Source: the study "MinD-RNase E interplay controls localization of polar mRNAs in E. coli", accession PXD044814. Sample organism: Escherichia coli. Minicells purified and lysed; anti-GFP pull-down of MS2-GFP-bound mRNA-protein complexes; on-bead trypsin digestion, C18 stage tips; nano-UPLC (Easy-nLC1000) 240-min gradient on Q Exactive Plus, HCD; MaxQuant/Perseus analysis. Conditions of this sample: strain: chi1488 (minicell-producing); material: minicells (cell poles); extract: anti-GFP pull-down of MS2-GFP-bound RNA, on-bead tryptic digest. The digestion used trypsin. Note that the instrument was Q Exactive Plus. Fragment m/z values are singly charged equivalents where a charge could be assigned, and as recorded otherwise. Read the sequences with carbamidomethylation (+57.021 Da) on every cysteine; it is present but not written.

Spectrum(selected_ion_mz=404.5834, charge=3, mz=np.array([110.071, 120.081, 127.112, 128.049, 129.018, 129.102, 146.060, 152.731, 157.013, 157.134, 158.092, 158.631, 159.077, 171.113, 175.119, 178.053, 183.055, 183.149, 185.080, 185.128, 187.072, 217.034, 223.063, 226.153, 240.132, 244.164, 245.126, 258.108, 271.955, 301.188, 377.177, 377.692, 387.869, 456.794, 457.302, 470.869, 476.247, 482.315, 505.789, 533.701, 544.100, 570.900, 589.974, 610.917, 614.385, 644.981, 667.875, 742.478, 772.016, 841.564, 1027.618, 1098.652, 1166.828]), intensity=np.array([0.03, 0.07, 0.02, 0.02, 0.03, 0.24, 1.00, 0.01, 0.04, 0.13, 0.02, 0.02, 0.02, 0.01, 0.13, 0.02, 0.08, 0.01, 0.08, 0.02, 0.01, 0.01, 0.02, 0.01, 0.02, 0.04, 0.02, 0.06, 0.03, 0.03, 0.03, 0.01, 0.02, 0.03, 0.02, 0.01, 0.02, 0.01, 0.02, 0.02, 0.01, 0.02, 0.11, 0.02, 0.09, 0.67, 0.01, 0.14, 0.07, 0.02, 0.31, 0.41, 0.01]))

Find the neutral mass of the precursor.
Taking the proton mass 1.00728 off the m/z and then multiplying by 3 gives 1210.728 Da.

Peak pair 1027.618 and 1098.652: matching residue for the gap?
A gap of 71.034 fits alanine (A), residue mass 71.037.

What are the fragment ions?
244.164 y2+; 301.188 y3+; 614.385 y6+; 742.478 y7+; 841.564 y8+; 456.794 y9++; 1027.618 y10+; 1098.652 y11+; 185.128 b2+; 129.102 y1-H2O+; 226.153 y2-H2O+; 505.789 y10-NH3++; 157.134 a2+; 258.108 int(ADA)

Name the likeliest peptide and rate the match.
1. LADAVKVTLGPK	very high, 99%

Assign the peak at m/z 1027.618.
The identity of the m/z 1027.618 peak is y10+: the last 10 residues (DAVKVTLGPK), charge 1+.

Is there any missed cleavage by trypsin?
1 left uncut: after K6.

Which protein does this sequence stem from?
Chaperonin GroEL (groEL, P0A6F7), residues 23 to 34.